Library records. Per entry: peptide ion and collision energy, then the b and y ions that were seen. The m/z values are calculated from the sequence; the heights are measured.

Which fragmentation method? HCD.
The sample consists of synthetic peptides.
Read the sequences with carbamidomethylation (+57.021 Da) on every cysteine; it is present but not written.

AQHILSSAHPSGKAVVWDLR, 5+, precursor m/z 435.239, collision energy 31
175.119,24% (y1)
200.103,3% (b2)
288.203,100% (y2)
337.162,40% (b3)
344.692,5% (y5 2+)
403.230,31% (y3)
409.900,9% (y11 3+)
450.246,23% (b4)
473.249,4% (b9 2+)
479.265,3% (y13 3+)
508.276,6% (y14 3+)
521.775,10% (b10 2+)
537.286,12% (y15 3+)
563.330,6% (b5)
565.819,12% (y10 2+)
589.309,70% (y4)
614.346,28% (y11 2+)
650.362,3% (b6)
658.362,9% (y18 3+)
688.378,38% (y5)
737.394,4% (b7)
787.446,10% (y6)
805.426,9% (y15 2+)
808.431,4% (b8)
858.483,11% (y7)

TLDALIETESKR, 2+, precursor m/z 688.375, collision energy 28
175.119,10% (y1)
215.139,39% (b2)
303.214,3% (y2)
330.166,39% (b3)
390.246,9% (y3)
401.203,45% (b4)
431.735,4% (y7 2+)
488.277,7% (y8 2+)
514.287,30% (b5)
519.289,9% (y4)
523.796,23% (y9 2+)
581.309,55% (y10 2+)
620.336,29% (y5)
627.371,9% (b6)
637.851,11% (y11 2+)
749.379,79% (y6)
756.414,3% (b7)
857.461,2% (b8)
862.463,100% (y7)
975.547,37% (y8)
1046.584,19% (y9)
1161.611,53% (y10)

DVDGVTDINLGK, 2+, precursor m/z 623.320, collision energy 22
147.113,2% (y1)
204.134,10% (y2)
215.103,39% (b2)
317.218,3% (y3)
330.130,16% (b3)
387.151,27% (b4)
430.248,1% (y8 2+)
431.261,8% (y4)
486.219,27% (b5)
516.272,11% (y10 2+)
544.345,5% (y5)
565.806,1% (y11 2+)
587.267,5% (b6)
659.372,15% (y6)
702.294,2% (b7)
760.420,100% (y7)
815.378,2% (b8)
859.488,10% (y8)
916.510,25% (y9)
929.421,2% (b9)
1031.537,66% (y10)
1042.505,3% (b10)
1099.527,1% (b11)

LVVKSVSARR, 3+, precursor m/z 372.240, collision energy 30
175.119,15% (y1)
201.632,1% (y3 2+)
213.160,9% (b2)
245.148,1% (y4 2+)
294.682,1% (y5 2+)
331.220,1% (y2)
338.198,12% (y6 2+)
402.246,41% (y7 2+)
451.780,100% (y8 2+)
489.289,3% (y4)
501.314,31% (y9 2+)
588.358,1% (y5)
675.390,6% (y6)
803.485,1% (y7)

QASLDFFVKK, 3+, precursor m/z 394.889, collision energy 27
147.113,36% (y1)
187.642,3% (y3 2+)
200.103,7% (b2)
261.176,23% (y4 2+)
275.208,51% (y2)
287.135,2% (b3)
334.710,65% (y5 2+)
374.276,71% (y3)
392.224,67% (y6 2+)
400.219,2% (b4)
448.766,41% (y7 2+)
492.282,64% (y8 2+)
515.246,8% (b5)
518.777,11% (b9 2+)
521.345,100% (y4)
527.800,11% (y9 2+)
662.314,1% (b6)
668.413,45% (y5)
783.440,72% (y6)
896.524,7% (y7)
983.556,1% (y8)

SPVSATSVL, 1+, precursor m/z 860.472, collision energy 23
185.092,2% (b2)
231.170,1% (y2)
284.160,9% (b3)
318.202,1% (y3)
371.193,12% (b4)
419.250,3% (y4)
442.230,27% (b5)
490.287,4% (y5)
543.277,57% (b6)
577.319,15% (y6)
630.309,43% (b7)
676.388,1% (y7)
729.378,100% (b8)
773.440,2% (y8)

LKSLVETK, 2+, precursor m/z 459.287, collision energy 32
147.113,8% (y1)
242.186,15% (b2)
248.160,38% (y2)
295.181,1% (y5 2+)
329.218,4% (b3)
377.203,13% (y3)
402.745,22% (y7 2+)
476.271,14% (y4)
541.371,1% (b5)
589.356,10% (y5)
670.413,1% (b6)
676.388,100% (y6)
771.461,1% (b7)
804.483,13% (y7)

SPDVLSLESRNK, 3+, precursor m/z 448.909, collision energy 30
147.113,26% (y1)
185.092,45% (b2)
252.648,19% (y4 2+)
261.156,3% (y2)
300.119,28% (b3)
317.169,4% (y5 2+)
373.711,20% (y6 2+)
399.187,18% (b4)
417.227,48% (y7 2+)
473.769,70% (y8 2+)
504.289,52% (y4)
512.271,17% (b5)
523.304,36% (y9 2+)
580.817,100% (y10 2+)
599.304,4% (b6)
629.344,30% (y11 2+)
633.331,61% (y5)
746.416,36% (y6)
833.448,83% (y7)
946.532,23% (y8)

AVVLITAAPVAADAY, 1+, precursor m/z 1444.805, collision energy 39
171.113,42% (b2)
182.081,4% (y1)
253.118,3% (y2)
270.181,100% (b3)
368.145,1% (y3)
383.265,29% (b4)
439.182,1% (y4)
496.349,3% (b5)
510.219,1% (y5)
597.397,2% (b6)
668.434,1% (b7)
706.341,1% (y7)
739.471,1% (b8)